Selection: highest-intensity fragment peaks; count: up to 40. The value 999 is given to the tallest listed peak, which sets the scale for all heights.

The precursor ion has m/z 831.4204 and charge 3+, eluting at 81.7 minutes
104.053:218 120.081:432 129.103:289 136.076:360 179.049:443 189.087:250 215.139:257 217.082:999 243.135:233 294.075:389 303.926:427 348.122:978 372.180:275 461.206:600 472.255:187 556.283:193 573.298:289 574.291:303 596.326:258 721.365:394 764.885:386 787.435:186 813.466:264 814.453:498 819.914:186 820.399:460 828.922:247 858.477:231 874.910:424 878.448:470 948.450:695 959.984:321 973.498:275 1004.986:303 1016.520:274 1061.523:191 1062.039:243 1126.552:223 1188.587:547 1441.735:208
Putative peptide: SEMLLYVQSGPVSQDATLTSHTK
ID confidence: very strong, 99%
Alternatives: none
Modified residues: none
Chemical formula: C107H174N28O38S
Monoisotopic mass: 2491.2265 Da
Share of listed intensity explained: 63%
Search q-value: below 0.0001
Protein: Supervillin (Svil, Q8K4L3)
Position in protein: 473-495
Neutral mass: 2491.239 Da
Order taken from the database: S1-E2, G10-V12, S13-Q14, T17-L18, S20-K23
Ions assigned:
104.053 218 Imm-M
120.081 432 ?
129.103 289 y1-H2O+
136.076 360 Imm-Y
179.049 443 ?
189.087 250 a2+
215.139 257 int TL
217.082 999 b2+
243.135 233 ?
294.075 389 ?
303.926 427 ?
348.122 978 b3+
372.180 275 ?
461.206 600 b4+
472.255 187 y4+
556.283 193 b5-H2O+
573.298 289 y5+
574.291 303 b5+
596.326 258 ?
721.365 394 y14++
764.885 386 y15++
787.435 186 y7+
813.466 264 ?
814.453 498 ?
819.914 186 y16-H2O++
820.399 460 y16-NH3++
828.922 247 y16++
858.477 231 y8+
874.910 424 ?
878.448 470 y17++
948.450 695 ?
959.984 321 y18++
973.498 275 y9+
1004.986 303 ?
1016.520 274 y19++
1061.523 191 ?
1062.039 243 ?
1126.552 223 ?
1188.587 547 y11+
1441.735 208 y14+

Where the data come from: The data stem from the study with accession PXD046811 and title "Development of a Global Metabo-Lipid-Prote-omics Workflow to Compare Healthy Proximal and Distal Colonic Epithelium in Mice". Species sampled: Mus musculus. Sample conditions: genotype: wild type; health: healthy. The digesting enzyme was trypsin. Fragmentation by HCD; spectra measured on Q Exactive HF-X.